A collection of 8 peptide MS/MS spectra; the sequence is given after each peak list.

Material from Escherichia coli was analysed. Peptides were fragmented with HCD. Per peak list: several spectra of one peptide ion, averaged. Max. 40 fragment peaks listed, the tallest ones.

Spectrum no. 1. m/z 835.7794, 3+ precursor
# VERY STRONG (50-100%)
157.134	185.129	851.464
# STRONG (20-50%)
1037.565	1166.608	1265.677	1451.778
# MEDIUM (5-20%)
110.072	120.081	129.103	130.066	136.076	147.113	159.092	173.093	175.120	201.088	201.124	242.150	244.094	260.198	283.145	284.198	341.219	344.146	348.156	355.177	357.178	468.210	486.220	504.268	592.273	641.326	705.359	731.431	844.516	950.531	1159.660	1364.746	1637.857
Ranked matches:
  AIVEDAGLVWSVVESVPIHEDIK	very high
PTMs: none
Assigned peaks: 147.113 (y1), 260.198 (y2), 504.268 (y4), 641.326 (y5), 851.464 (y7), 950.531 (y8), 1037.565 (y9), 1166.608 (y10), 1265.677 (y11), 1364.746 (y12), 1451.778 (y13), 1637.857 (y14), 185.129 (b2), 284.198 (b3), 129.103 (y1-H2O), 157.134 (a2), 242.150 (internal AGL), 244.094 (internal DAG), 341.219 (internal AGLV), 344.146 (internal VED), 357.178 (internal DAGL), 592.273 (internal PIHED), 705.359 (internal PIHEDI), 110.072 (immonium H), 159.092 (immonium W)

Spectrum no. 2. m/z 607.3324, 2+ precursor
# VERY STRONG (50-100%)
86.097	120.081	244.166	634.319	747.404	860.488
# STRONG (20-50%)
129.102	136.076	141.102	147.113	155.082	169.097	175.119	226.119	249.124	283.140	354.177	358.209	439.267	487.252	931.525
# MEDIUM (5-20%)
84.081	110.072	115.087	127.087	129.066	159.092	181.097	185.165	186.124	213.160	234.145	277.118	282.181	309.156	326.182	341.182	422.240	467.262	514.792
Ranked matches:
  AGGPALLFENPK	very high
PTMs: none | Source protein: 3-octaprenyl-4-hydroxybenzoate carboxy-lyase (ubiD, P0AAB4)
Assigned peaks: 147.113 (y1), 244.166 (y2), 358.209 (y3), 487.252 (y4), 634.319 (y5), 747.404 (y6), 860.488 (y7), 931.525 (y8), 514.792 (y9++), 129.066 (b2), 283.140 (b4), 354.177 (b5), 467.262 (b6), 129.102 (y1-H2O), 341.182 (y3-NH3), 326.182 (a5), 439.267 (a6), 127.087 (internal GP-CO), 141.102 (internal PA-CO), 155.082 (internal GP), 169.097 (internal PA), 226.119 (internal GPA), 249.124 (internal FE-CO), 277.118 (internal FE), 282.181 (internal PAL), 84.081 (immonium K-NH3), 86.097 (immonium L/I), 120.081 (immonium F)

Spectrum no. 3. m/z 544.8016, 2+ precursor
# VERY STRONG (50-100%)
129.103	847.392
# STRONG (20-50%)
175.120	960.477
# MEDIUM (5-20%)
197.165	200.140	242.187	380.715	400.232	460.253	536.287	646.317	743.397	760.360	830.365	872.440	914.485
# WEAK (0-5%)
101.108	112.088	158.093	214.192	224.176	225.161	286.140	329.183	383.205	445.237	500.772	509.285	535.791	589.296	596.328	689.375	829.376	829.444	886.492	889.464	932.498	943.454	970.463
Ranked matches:
  AKEFGRPQR	very high
PTMs: none | Source protein: 30S ribosome-binding factor (rbfA, P0A7G2)
Assigned peaks: 175.120 (y1), 400.232 (y3), 380.715 (y6++), 889.464 (y7), 445.237 (y7++), 509.285 (y8++), 200.140 (b2), 329.183 (b3), 689.375 (b6), 914.485 (b8), 158.093 (y1-NH3), 383.205 (y3-NH3), 596.328 (y5-NH3), 743.397 (y6-NH3), 872.440 (y7-NH3), 500.772 (y8-NH3++), 886.492 (a8), 536.287 (precursor-NH3++), 101.108 (immonium K), 112.088 (immonium R-NH3)

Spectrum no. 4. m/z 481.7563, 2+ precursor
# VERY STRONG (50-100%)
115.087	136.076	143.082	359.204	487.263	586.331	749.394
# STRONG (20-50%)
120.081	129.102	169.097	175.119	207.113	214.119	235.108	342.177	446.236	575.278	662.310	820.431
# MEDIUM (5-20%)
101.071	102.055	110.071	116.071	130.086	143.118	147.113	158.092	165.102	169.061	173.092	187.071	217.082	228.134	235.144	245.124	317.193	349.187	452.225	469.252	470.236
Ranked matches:
  AAAYVQPSR	very high
PTMs: none | Source protein: Glycine--tRNA ligase alpha subunit (glyQ, P00960)
Assigned peaks: 175.119 (y1), 359.204 (y3), 487.263 (y4), 586.331 (y5), 749.394 (y6), 820.431 (y7), 446.236 (y8++), 143.082 (b2), 214.119 (b3), 158.092 (y1-NH3), 245.124 (y2-NH3), 342.177 (y3-NH3), 469.252 (y4-H2O), 470.236 (y4-NH3), 115.087 (a2), 207.113 (internal AY-CO), 228.134 (internal VQ), 235.108 (internal AY), 101.071 (immonium Q), 136.076 (immonium Y)

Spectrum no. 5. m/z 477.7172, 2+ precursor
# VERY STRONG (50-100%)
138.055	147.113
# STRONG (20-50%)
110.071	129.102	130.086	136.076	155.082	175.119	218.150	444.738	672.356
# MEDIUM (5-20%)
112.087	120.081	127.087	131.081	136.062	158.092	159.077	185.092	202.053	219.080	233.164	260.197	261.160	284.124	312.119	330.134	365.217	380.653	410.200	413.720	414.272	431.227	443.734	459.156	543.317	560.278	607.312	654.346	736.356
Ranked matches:
  AM[Oxidation]EEAM[Oxidation]IK	very high
PTMs: oxidation on M2 and oxidation on M6 | Source protein: HTH-type transcriptional repressor PurR (purR, P0ACP7)
Assigned peaks: 147.113 (y1), 260.197 (y2), 607.312 (y5), 736.356 (y6), 219.080 (b2), 129.102 (y1-H2O), 130.086 (y1-NH3), 414.272 (y4-CH4SO), 543.317 (y5-CH4SO), 672.356 (y6-CH4SO), 155.082 (b2-CH4SO), 284.124 (b3-CH4SO), 459.156 (b4-H2O)

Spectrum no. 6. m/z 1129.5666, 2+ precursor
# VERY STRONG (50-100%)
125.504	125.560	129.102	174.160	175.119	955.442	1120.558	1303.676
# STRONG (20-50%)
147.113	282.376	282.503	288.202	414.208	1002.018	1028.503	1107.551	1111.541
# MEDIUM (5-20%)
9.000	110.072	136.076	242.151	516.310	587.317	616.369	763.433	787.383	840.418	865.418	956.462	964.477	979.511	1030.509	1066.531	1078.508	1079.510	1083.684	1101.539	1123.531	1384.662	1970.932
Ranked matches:
  AGREPSLEDLTSQQTEVELR	high
PTMs: none | Source protein: Transcription-repair-coupling factor (mfd, P30958)
Assigned peaks: 175.119 (y1), 288.202 (y2), 516.310 (y4), 1303.676 (y11), 414.208 (b4), 840.418 (b8), 955.442 (b9), 1384.662 (b13), 1970.932 (b18), 1120.558 (precursor-H2O++), 956.462 (b9 isotope)

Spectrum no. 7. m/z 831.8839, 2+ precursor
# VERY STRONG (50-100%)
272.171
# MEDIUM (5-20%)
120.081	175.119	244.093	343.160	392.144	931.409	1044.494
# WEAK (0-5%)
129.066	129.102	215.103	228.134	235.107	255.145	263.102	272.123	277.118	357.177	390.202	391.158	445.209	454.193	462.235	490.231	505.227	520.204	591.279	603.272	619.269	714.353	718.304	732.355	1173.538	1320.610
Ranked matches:
  AGVDFEIVNN[Deamidated]ESDPR	high
PTMs: deamidation on N10 | Source protein: NADP-dependent malic enzyme (maeB, P76558)
Assigned peaks: 175.119 (y1), 272.171 (y2), 603.272 (y5), 718.304 (y6), 931.409 (y8), 1044.494 (y9), 1173.538 (y10), 1320.610 (y11), 129.066 (b2), 228.134 (b3), 343.160 (b4), 490.231 (b5), 619.269 (b6), 732.355 (b7), 255.145 (y2-NH3), 462.235 (a5), 591.279 (a6), 215.103 (internal VD), 235.107 (internal DF-CO), 263.102 (internal DF), 272.123 (internal GVD), 277.118 (internal FE), 390.202 (internal FEI), 392.144 (internal DFE), 505.227 (internal DFEI), 120.081 (immonium F)

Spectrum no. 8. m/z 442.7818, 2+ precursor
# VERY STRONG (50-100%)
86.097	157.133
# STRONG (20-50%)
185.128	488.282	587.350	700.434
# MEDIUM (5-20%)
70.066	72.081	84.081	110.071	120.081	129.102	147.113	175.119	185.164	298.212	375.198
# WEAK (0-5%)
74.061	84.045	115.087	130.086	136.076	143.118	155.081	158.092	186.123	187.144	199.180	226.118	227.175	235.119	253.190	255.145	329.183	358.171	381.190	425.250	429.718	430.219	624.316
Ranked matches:
  ALLVIAER	very high
PTMs: none | Source protein: HTH-type transcriptional regulator cbl (cbl, Q47083)
Assigned peaks: 175.119 (y1), 375.198 (y3), 488.282 (y4), 587.350 (y5), 700.434 (y6), 185.128 (b2), 298.212 (b3), 158.092 (y1-NH3), 358.171 (y3-NH3), 157.133 (a2), 199.180 (internal LL-CO), 227.175 (internal LL), 72.081 (immonium V), 84.045 (immonium E-H2O), 86.097 (immonium L/I)